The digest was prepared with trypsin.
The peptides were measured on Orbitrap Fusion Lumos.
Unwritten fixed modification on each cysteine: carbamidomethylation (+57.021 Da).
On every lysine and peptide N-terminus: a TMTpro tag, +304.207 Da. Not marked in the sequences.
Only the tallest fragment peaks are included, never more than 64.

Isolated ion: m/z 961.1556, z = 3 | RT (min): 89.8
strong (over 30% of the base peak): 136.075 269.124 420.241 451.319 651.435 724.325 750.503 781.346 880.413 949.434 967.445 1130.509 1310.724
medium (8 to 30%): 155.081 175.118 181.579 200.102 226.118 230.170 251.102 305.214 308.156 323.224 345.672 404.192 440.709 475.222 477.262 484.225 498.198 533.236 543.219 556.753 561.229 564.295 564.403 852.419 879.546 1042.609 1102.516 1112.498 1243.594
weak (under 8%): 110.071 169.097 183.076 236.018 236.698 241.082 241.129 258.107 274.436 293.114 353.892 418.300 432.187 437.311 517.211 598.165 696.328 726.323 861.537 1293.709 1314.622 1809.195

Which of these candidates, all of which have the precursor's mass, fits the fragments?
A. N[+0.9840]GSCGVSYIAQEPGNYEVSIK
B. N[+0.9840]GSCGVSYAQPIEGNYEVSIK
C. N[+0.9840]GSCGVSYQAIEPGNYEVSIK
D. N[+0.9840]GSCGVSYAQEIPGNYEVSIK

Candidate A, N[+0.9840]GSCGVSYIAQEPGNYEVSIK. Matching b and y ions: 17 for A, 14 for B, 15 for C and 15 for D.

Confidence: high
Fragment assignments: 451.319 y(1) | 564.403 y(2) | 651.435 y(3) | 750.503 y(4) | 879.546 y(5) | 1042.609 y(6) | 1310.724 y(9) | 420.241 b(1) | 477.262 b(2) | 564.295 b(3) | 724.325 b(4) | 781.346 b(5) | 880.413 b(6) | 967.445 b(7) | 1130.509 b(8) | 1243.594 b(9) | 1314.622 b(10) | 861.537 y(5)-H2O | 1293.709 y(9)-NH3 | 949.434 b(7)-H2O | 1112.498 b(8)-H2O | 696.328 a(4) | 852.419 a(6) | 1102.516 a(8) | 155.081 internal-PG | 200.102 internal-AQ | 251.102 internal-SY | 258.107 internal-QE | 269.124 internal-PGN | 293.114 internal-YE | 432.187 internal-PGNY | 561.229 internal-PGNYE | 136.075 immonium Y | 305.214 whole tag